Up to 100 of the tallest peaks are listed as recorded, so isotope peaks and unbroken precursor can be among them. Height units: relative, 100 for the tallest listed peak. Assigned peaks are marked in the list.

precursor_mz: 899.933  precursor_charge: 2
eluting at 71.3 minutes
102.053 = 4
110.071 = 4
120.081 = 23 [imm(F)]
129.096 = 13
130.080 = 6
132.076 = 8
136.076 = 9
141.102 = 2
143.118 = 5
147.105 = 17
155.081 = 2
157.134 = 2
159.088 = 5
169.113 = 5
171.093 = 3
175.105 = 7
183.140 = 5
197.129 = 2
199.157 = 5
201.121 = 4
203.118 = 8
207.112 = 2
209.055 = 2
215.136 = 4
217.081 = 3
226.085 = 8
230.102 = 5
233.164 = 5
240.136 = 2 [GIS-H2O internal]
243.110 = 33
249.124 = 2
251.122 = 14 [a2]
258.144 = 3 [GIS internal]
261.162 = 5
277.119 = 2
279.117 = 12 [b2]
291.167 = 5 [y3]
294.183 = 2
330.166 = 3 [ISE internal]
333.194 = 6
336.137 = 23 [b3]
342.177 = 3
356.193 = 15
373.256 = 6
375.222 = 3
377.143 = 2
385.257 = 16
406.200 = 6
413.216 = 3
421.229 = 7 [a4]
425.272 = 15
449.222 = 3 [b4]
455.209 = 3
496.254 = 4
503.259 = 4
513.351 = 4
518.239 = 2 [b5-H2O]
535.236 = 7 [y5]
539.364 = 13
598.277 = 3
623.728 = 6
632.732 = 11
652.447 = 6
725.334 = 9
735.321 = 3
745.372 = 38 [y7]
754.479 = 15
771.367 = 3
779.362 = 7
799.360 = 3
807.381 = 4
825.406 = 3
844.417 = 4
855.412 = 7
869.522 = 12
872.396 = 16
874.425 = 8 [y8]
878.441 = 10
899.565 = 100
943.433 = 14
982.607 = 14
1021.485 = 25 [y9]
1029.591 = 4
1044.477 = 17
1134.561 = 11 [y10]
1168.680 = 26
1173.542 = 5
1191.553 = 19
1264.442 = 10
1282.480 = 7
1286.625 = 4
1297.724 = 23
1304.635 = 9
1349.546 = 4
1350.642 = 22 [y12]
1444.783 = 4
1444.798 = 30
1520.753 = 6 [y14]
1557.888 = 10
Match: FMGISEIFEPIEDGSK
Est. probability: 0.99
Chemical formula: C81H123N17O27S
Monoisotopic mass: 1797.8495 Da
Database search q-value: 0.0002
Precursor neutral mass: 1797.851 Da

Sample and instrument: The protein sample was treated with trypsin for digestion.